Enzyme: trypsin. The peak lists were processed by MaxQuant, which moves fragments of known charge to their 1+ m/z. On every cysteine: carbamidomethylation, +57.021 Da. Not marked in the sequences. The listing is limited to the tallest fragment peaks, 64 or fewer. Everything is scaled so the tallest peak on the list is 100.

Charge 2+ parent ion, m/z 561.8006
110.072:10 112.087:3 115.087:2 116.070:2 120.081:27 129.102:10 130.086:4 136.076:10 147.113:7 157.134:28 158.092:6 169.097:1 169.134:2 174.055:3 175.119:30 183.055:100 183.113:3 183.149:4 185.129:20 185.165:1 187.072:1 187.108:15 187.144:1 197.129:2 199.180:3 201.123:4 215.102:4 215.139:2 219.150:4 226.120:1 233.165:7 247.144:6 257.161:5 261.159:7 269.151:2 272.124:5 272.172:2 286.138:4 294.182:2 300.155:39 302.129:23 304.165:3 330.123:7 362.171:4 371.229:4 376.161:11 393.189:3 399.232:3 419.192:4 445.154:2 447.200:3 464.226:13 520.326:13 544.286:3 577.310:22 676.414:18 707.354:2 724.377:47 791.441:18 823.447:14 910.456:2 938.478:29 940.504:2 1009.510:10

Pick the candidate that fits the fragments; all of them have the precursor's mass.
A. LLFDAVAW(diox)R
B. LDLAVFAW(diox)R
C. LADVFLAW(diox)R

C. For the b and y ions, the match counts are 4 for A, 4 for B and 10 for C.

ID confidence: 0.90
Annotation: 112.087 (imm R-NH3) | 120.081 (imm F) | 157.134 (a2) | 158.092 (y1-NH3) | 175.119 (y1) | 185.129 (b2) | 187.072 (int. AD) | 187.108 (int. DV-CO) | 215.102 (int. DV) | 219.150 (int. VF-CO) | 233.165 (int. FL-CO) | 247.144 (int. VF) | 261.159 (int. FL) | 286.138 (int. ADV) | 300.155 (b3) | 362.171 (int. DVF) | 376.161 (y2-NH3) | 393.189 (y2) | 447.200 (y3-NH3) | 464.226 (y3) | 577.310 (y4) | 707.354 (y5-NH3) | 724.377 (y5) | 823.447 (y6) | 938.478 (y7) | 1009.510 (y8)